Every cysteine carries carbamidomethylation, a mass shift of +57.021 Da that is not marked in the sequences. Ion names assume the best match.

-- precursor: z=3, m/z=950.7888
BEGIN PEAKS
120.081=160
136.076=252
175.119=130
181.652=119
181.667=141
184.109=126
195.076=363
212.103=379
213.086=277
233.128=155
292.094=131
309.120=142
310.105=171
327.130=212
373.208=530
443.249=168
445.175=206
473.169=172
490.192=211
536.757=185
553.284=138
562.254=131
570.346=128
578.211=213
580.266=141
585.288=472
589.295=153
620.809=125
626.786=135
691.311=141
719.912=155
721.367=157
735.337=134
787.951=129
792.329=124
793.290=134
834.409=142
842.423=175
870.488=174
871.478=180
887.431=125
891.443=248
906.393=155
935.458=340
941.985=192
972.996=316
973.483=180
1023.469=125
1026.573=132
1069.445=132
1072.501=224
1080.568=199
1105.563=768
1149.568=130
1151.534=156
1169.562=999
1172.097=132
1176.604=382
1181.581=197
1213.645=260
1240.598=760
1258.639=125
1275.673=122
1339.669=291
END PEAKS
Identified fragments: 373.208 (y3 +PEK); 735.337 (y6 +NTM[+15.9949]); 834.409 (y7 +V); 935.458 (y8 +T); 1072.501 (y9 +H); 536.757 (y9²⁺); 1169.562 (y10 +P); 585.288 (y10²⁺); 1240.598 (y11 +A); 620.809 (y11²⁺); 1339.669 (y12 +V); 891.443 (y16²⁺); 972.996 (y17²⁺ +Y); 212.103 (b2 +NP); 327.130 (b3 +D); 490.192 (b4 +Y); 793.290 (b7 +SDT); 906.393 (b8 +L); 1069.445 (b9 +Y); 1105.563 (y10-CH4SO); 1151.534 (y10-H2O); 553.284 (y10-CH4SO²⁺); 1176.604 (y11-CH4SO); 1275.673 (y12-CH4SO); 1172.097 (y21-H2O²⁺); 195.076 (b2-NH3); 309.120 (b3-H2O); 310.105 (b3-NH3); 473.169 (b4-NH3); 184.109 (a2); 213.086 (internal-PD); 443.249 (internal-VTEL); 578.211 (internal-PDYSD); 136.076 (Imm-Y)
Proposed peptide: NPDYSDTLYVTELVAPHTVNTM[+15.9949]PEK (0.99)
Theoretical neutral mass: 2849.3429 Da
Precursor error: +0.6 ppm
Backbone bonds with an ion: 14 of 24
Taxon: Mycobacterium tuberculosis
Residues the ladder does not order: N1-P2, S5-T7, V10-L13, N20-M22, P23-K25

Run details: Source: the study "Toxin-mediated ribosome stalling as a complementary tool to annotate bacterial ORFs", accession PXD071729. Source organism: Mycobacterium tuberculosis H37Rv. The protease here was trypsin. MS used: Orbitrap Eclipse.